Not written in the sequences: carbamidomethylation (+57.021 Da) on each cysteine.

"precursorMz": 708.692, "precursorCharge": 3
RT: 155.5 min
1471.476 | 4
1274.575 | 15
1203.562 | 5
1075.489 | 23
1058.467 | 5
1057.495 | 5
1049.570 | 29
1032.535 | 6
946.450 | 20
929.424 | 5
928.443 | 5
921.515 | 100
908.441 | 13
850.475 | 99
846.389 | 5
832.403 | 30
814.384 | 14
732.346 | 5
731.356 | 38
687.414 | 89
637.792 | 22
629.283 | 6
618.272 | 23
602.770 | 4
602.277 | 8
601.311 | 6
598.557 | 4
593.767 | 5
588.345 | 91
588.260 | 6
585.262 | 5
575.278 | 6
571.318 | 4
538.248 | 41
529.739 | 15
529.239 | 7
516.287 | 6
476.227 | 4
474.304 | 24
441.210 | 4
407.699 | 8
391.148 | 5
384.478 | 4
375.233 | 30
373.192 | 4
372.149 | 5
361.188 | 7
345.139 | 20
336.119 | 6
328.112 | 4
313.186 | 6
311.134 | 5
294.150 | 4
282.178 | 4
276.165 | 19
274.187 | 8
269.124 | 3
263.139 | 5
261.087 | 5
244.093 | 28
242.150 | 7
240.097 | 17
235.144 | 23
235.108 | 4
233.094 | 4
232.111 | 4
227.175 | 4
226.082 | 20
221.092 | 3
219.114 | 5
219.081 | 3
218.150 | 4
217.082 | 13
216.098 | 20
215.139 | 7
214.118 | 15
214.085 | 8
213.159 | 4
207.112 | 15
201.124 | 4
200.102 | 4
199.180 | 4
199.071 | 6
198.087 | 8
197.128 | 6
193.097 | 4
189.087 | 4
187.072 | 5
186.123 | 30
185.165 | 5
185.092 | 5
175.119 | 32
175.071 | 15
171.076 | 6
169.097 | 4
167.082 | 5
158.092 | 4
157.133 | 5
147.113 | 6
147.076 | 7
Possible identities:
#1 KGESSELTNEQAYVNVVTR, 99%
Modifications: none
Molecular formula: C89H146N26O34
Theoretical neutral mass: 2123.0495 Da
Explained intensity: 80%
Cleavages seen: 14 of 18
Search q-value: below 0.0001
Neutral mass: 2123.054 Da
Order not shown by the fragments: K1-G2, E3-E6
What each peak is:
- y8+, 921.52
- y7+, 850.48
- y5+, 588.35
- y6+, 687.41
- b10++, 538.25
- b7+, 731.36
- y1+, 175.12
- y3+, 375.23
- b2+, 186.12
- b8+, 832.40
- y9+, 1049.57
- int NE, 244.09
- y4+, 474.30
- int YV-CO, 235.14
- b10+, 1075.49
- b6+, 618.27
- b12++, 637.79
- int NE-H2O, 226.08
- int TNE, 345.14
- int TN, 216.10
- b9+, 946.45
- y2+, 276.17
- int VN, 214.12
- int SS, 175.07
- b10-NH3++, 529.74
- b12+, 1274.58
- int AY-CO, 207.11
- int ES, 217.08
- b8-H2O++, 407.70
- b11++, 602.28
- int TN-H2O, 198.09
- int SS-CO, 147.08
- b10-H2O++, 529.24
- int LT, 215.14
- int ES-H2O, 199.07
- int VNV, 313.19
- y9-H2O++, 516.29
- b12-NH3++, 629.28
- int LT-H2O, 197.13
- b11-NH3++, 593.77
- b9-H2O+, 928.44
- b9-NH3+, 929.42
- b10-NH3+, 1058.47
- int GE, 187.07
- int NEQ, 372.15
- int YV, 263.14
- y5-NH3+, 571.32
- int QA, 200.10
- int ES-CO, 189.09
- int AY, 235.11
- int VT, 201.12
- b2-NH3+, 169.10
- y1-NH3+, 158.09

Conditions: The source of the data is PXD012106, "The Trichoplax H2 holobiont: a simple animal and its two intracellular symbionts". This sample is of Trichoplax sp. H2 origin. The sample: material: whole animals. Cleavage enzyme: trypsin. MS instrument: Q Exactive | fragmentation: HCD.